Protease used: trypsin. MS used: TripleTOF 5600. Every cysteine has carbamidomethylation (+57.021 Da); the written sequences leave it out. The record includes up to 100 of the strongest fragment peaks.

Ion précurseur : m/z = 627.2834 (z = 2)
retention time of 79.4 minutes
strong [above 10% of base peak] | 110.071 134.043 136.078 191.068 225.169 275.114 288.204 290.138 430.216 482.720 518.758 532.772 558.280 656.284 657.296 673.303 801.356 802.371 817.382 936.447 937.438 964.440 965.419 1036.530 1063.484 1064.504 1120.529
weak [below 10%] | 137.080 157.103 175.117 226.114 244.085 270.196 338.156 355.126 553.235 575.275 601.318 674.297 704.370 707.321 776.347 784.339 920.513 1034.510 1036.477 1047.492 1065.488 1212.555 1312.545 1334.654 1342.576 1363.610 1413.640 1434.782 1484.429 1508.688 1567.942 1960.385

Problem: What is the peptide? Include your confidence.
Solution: RICQDQYVGD
How sure: 99%

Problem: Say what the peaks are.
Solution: 134.04: y1, 136.08: imm Y, 137.08: imm Y isotope, 191.07: y2, 270.20: b2, 290.14: y3, 430.22: b3, 482.72: b7^2+, 558.28: b4, 656.28: b5-NH3, 673.30: b5, 784.34: b6-NH3, 801.36: b6, 964.44: b7, 1063.48: b8, 1120.53: b9

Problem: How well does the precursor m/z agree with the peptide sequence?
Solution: The m/z should be 627.2826 in theory, so the error is +1.3 ppm.